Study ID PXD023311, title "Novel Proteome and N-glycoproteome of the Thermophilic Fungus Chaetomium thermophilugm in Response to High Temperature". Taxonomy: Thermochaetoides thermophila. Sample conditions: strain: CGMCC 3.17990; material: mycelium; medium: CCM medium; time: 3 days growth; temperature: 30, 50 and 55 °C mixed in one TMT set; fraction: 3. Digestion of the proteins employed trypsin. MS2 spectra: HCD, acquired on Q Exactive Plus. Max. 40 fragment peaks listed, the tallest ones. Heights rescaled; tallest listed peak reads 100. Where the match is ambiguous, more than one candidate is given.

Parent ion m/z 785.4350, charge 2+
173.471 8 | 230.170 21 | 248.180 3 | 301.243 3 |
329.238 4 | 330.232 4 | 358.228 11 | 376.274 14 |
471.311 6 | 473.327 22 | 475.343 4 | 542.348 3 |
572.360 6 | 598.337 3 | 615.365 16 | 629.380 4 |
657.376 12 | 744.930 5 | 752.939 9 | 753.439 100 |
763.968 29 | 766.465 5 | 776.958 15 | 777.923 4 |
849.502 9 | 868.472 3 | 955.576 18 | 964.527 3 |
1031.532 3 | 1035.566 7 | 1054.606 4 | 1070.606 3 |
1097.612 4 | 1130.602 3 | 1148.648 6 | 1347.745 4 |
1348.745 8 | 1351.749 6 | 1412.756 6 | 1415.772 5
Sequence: (+229.16)-QIADM(+15.99)GAYVK(+229.16)
Confidence: 90%
Other contenders: -
Modified residues: a TMT 6/10/11-plex tag on the N-terminus, oxidation on M5 and a TMT 6/10/11-plex tag on K10
Theoretical neutral mass: 1568.8638 Da
Precursor error: -5.3 ppm
Intensity explained: 54%
Backbone bonds with an ion: 7 of 9
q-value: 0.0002
Taxon: Chaetomium thermophilum
Precursor neutral mass: 1568.855 Da
Order not shown by the fragments: G6-Y8
Peak assignments: cleaved tag = 230.17, a1 = 330.23, b1 = 358.23, y1 = 376.27, b2 = 471.31, y2 = 475.34, b3 = 542.35, a4 = 629.38, b4 = 657.38, precursor-CH4SO^2+ = 753.44, y5 = 766.47, y6-CH4SO = 849.50, b7-CH4SO = 868.47, y7-CH4SO = 964.53, b8-CH4SO = 1031.53, y8-CH4SO = 1035.57, b9-CH4SO = 1130.60, y9-CH4SO = 1148.65